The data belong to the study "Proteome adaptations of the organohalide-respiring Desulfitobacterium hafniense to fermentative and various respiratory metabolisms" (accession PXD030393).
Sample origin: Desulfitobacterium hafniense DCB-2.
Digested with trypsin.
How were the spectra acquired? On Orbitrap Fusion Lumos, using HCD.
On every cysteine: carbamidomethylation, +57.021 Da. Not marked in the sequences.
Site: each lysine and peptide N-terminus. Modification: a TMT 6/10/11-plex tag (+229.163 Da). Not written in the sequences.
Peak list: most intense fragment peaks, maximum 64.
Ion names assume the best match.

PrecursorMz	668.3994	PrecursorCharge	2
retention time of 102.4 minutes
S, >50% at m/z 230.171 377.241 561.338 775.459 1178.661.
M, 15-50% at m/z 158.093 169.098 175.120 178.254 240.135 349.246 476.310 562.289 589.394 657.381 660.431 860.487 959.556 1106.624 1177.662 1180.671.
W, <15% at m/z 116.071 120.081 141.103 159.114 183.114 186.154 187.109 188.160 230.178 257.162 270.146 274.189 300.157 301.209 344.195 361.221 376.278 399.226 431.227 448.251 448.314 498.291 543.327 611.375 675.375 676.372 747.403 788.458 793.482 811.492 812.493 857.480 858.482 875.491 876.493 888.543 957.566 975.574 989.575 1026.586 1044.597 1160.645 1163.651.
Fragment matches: 175.120 -> y1+ +R, 274.189 -> y2+ +V, 361.221 -> y3+ +S, 448.251 -> y4+ +S, 561.338 -> y5+ +L, 676.372 -> y6+ +D, 747.403 -> y7+ +A, 860.487 -> y8+ +I, 959.556 -> y9+ +V, 377.241 -> b1+ +F, 476.310 -> b2+ +V, 589.394 -> b3+ +I, 660.431 -> b4+ +A, 775.459 -> b5+ +D, 888.543 -> b6+ +L, 975.574 -> b7+ +S, 158.093 -> y1-NH3+, 257.162 -> y2-NH3+, 344.195 -> y3-NH3+, 431.227 -> y4-NH3+, 543.327 -> y5-H2O+, 957.566 -> b7-H2O+, 1044.597 -> b8-H2O+, 349.246 -> a1+, 448.314 -> a2+, 159.114 -> internal-SV-CO, 169.098 -> internal-SV-H2O, 187.109 -> internal-SV, 300.157 -> internal-IAD, 399.226 -> internal-VIAD, 120.081 -> F immonium, 230.171 -> tag ion
Leading candidate: FVIADLSSVR - 99%
Calculated monoisotopic mass: 1334.7761 Da
Explained intensity: 64%
Species: Desulfitobacterium hafniense